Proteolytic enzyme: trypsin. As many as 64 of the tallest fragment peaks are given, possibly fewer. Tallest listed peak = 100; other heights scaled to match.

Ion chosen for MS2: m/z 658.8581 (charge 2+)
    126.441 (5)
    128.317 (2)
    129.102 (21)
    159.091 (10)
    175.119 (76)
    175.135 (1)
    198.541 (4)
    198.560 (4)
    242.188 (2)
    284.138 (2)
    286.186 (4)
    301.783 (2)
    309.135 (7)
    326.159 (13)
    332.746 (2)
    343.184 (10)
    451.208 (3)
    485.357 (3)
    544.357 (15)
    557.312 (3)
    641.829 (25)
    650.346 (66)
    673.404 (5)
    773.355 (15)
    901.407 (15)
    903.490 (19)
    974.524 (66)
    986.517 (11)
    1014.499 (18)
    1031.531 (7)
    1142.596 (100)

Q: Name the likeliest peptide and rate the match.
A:
1. WRATEEQIKR	99%

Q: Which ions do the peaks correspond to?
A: b(9)+ 1142.596, y(1)+ 175.119, y(8)+ 974.524, parent-NH3++ 650.346, y(7)+ 903.490, b(8)+ 1014.499, b(6)+ 773.355, b(7)+ 901.407, y(4)+ 544.357, b(2)-NH3+ 326.159, b(2)+ 343.184, imm. W 159.091, y(5)+ 673.404, y(2)-NH3+ 286.186, b(7)++ 451.208, int(IK) 242.188

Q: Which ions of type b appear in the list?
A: b2, b6, b7, b8 and b9.

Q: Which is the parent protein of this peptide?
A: J domain-containing protein (SMACR_01211, A0A8S8ZQ27), residues 113 to 122.